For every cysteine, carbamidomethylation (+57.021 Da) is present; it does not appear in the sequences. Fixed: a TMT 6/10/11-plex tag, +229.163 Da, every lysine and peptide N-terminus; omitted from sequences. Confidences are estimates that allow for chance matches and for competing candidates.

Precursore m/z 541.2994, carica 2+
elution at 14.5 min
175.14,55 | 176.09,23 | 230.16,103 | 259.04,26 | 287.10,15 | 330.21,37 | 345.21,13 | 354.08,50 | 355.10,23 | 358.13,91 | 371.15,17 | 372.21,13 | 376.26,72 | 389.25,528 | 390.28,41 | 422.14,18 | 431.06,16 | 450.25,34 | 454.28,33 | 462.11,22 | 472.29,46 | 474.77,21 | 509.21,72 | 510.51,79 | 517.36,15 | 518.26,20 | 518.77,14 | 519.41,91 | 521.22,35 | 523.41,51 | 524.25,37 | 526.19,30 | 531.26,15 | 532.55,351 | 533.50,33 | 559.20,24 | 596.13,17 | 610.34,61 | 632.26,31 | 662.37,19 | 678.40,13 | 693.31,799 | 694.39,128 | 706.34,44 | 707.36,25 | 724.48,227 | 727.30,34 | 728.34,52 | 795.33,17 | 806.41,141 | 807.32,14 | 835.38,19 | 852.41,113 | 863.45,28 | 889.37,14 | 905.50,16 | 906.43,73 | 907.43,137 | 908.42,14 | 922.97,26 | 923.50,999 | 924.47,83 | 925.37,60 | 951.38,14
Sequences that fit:
  GYAGDITR, probable, 95%
Modified residues: only the fixed ones; Formula: C44[13C]4H77N12[15N]O15; Precursor error: +7.0 ppm; Share of listed intensity explained: 43%; Bonds covered: 5 of 7; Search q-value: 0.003; Protein: Xaa-Pro aminopeptidase (pepP, P15034); Organism: Escherichia coli; Observed mass: 1080.584 Da; Order not shown by the fragments: G1-Y2, G4-D5
Matched peaks:
175.14,55 (y1) | 176.09,23 (?) | 230.16,103 (?) | 259.04,26 (?) | 287.10,15 (?) | 330.21,37 (?) | 345.21,13 (?) | 354.08,50 (?) | 355.10,23 (?) | 358.13,91 (?) | 371.15,17 (?) | 372.21,13 (?) | 376.26,72 (?) | 389.25,528 (y3) | 390.28,41 (y3+i) | 422.14,18 (?) | 431.06,16 (?) | 450.25,34 (b2) | 454.28,33 (?) | 462.11,22 (?) | 472.29,46 (?) | 474.77,21 (?) | 509.21,72 (?) | 510.51,79 (?) | 517.36,15 (?) | 518.26,20 (?) | 518.77,14 (?) | 519.41,91 (?) | 521.22,35 (b3) | 523.41,51 (?) | 524.25,37 (?) | 526.19,30 (?) | 531.26,15 (?) | 532.55,351 (precursor-H2O^2) | 533.50,33 (?) | 559.20,24 (?) | 596.13,17 (?) | 610.34,61 (?) | 632.26,31 (y6) | 662.37,19 (?) | 678.40,13 (?) | 693.31,799 (b5) | 694.39,128 (b5+i) | 706.34,44 (?) | 707.36,25 (?) | 724.48,227 (?) | 727.30,34 (?) | 728.34,52 (?) | 795.33,17 (?) | 806.41,141 (b6) | 807.32,14 (b6+i) | 835.38,19 (?) | 852.41,113 (?) | 863.45,28 (?) | 889.37,14 (?) | 905.50,16 (?) | 906.43,73 (?) | 907.43,137 (b7) | 908.42,14 (b7+i) | 922.97,26 (?) | 923.50,999 (?) | 924.47,83 (?) | 925.37,60 (?) | 951.38,14 (?)

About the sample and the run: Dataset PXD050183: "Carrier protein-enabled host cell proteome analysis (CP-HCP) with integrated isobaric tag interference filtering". The sample originates from Escherichia coli. The proteins were cleaved with trypsin. Instrument used: Orbitrap Fusion. Fragmentation used: CID. MS2 resolution: low (0.5 m/z tolerance).